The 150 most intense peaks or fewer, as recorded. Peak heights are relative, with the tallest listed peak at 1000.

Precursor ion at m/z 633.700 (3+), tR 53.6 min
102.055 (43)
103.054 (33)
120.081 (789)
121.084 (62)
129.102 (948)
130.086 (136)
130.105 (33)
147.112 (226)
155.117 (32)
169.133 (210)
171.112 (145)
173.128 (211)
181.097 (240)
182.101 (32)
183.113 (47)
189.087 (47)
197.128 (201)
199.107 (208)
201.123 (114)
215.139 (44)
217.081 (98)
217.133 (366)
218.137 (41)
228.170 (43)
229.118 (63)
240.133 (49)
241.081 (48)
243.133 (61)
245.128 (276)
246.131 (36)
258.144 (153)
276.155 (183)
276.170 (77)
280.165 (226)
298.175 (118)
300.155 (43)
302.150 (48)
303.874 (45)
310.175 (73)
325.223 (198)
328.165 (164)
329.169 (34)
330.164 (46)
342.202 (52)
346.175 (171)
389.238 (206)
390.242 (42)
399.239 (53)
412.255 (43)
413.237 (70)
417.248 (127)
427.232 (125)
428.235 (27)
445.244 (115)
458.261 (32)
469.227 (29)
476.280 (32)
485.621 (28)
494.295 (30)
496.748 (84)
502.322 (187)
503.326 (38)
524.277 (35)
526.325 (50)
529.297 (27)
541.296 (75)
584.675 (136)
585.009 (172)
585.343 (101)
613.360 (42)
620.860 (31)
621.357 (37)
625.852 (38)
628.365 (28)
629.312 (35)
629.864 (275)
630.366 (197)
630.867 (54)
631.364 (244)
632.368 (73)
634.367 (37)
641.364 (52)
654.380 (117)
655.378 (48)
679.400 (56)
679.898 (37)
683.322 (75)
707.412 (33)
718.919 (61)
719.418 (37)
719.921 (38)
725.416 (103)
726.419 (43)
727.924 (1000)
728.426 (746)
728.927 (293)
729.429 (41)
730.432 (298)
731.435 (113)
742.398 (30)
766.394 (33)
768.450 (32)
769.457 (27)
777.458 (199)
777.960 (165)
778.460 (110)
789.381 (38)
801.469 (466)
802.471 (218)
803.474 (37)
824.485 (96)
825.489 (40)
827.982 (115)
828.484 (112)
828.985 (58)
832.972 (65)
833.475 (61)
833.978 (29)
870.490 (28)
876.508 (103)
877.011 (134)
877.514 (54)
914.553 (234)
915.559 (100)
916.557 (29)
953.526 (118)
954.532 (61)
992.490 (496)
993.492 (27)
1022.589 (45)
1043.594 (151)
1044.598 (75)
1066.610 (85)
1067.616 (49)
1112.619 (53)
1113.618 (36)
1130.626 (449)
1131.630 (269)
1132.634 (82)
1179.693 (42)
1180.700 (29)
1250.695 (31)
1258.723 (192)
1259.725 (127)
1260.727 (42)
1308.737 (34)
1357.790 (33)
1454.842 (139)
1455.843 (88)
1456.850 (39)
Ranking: {"FPTVPVKSELAVEILEK": "confident"}
Calculated mass: 1898.0765 Da; Cleavages seen: 16 of 16; Protein match: Myomesin-1 (MYOM1, P52179); Observed mass: 1898.078 Da; Order taken from the database: none
Ions assigned: 102.055 (Imm-E); 120.081 (Imm-F); 121.084 (Imm-F iso1); 129.102 (y1-H2O); 130.086 (y1-NH3); 130.105 (y1-H2O iso1); 147.112 (y1); 169.133 (internal-VP-CO); 171.112 (internal-AV); 173.128 (internal-TV-CO); 181.097 (internal-PT-H2O); 182.101 (internal-PT-H2O iso1); 183.113 (internal-TV-H2O); 189.087 (internal-SE-CO); 197.128 (internal-VP); 199.107 (internal-PT); 201.123 (internal-TV); 215.139 (internal-EL-CO); 217.081 (internal-SE); 217.133 (a2); 218.137 (a2 iso1); 228.170 (internal-VK); 229.118 (internal-VE); 243.133 (internal-EL); 245.128 (b2); 246.131 (b2 iso1); 258.144 (y2-H2O); 276.155 (y2); 280.165 (internal-PTV-H2O); 298.175 (internal-PTV); 300.155 (internal-AVE); 325.223 (internal-PVK); 328.165 (b3-H2O); 329.169 (b3-H2O iso1); 330.164 (internal-SEL); 342.202 (internal-VEI); 346.175 (b3); 389.238 (y3); 390.242 (y3 iso1); 412.255 (internal-PVKS); 413.237 (internal-ELAV); 417.248 (a4); 427.232 (b4-H2O); 428.235 (b4-H2O iso1); 445.244 (b4); 458.261 (internal-KSEL); 494.295 (internal-PTVPV); 502.322 (y4); 503.326 (y4 iso1); 541.296 (b10-NH3++); 584.675 (y16+++); 585.009 (y16+++ iso1); 585.343 (y16+++ iso2); 620.860 (y11-H2O++); 621.357 (y11-NH3++); 629.864 (y11++); 630.366 (y11++ iso1); 630.867 (y11++ iso2); 631.364 (y5); 632.368 (y5 iso1); 641.364 (b6); 654.380 (internal-PVKSEL); 655.378 (internal-PVKSEL iso1); 679.400 (y12++); 679.898 (y12++ iso1); 718.919 (y13-H2O++); 719.418 (y13-H2O++ iso1); 719.921 (y13-H2O++ iso2); 727.924 (y13++); 728.426 (y13++ iso1); 728.927 (y13++ iso2); 729.429 (y13++ iso3); 730.432 (y6); 731.435 (y6 iso1); 768.450 (y14-H2O++); 777.458 (y14++); 777.960 (y14++ iso1); 778.460 (y14++ iso2); 801.469 (y7); 802.471 (y7 iso1); 803.474 (y7 iso2); 827.982 (y15++); 828.484 (y15++ iso1); 828.985 (y15++ iso2); 876.508 (y16++); 877.011 (y16++ iso1); 877.514 (y16++ iso2); 914.553 (y8); 915.559 (y8 iso1); 916.557 (y8 iso2); 1043.594 (y9); 1044.598 (y9 iso1); 1112.619 (y10-H2O); 1113.618 (y10-H2O iso1); 1130.626 (y10); 1131.630 (y10 iso1); 1132.634 (y10 iso2); 1258.723 (y11); 1259.725 (y11 iso1); 1260.727 (y11 iso2); 1357.790 (y12); 1454.842 (y13); 1455.843 (y13 iso1); 1456.850 (y13 iso2)

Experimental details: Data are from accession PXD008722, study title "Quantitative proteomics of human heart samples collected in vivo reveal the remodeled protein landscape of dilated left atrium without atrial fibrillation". Origin (species): Homo sapiens. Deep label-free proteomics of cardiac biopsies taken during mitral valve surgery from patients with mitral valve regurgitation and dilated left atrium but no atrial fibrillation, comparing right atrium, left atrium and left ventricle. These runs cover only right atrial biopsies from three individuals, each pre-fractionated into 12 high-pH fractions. Conditions of this sample: material: right atrium biopsy; clinical group: mitral valve regurgitation; fraction: 12. The peptides result from digestion with trypsin. Measured on Q Exactive (HCD).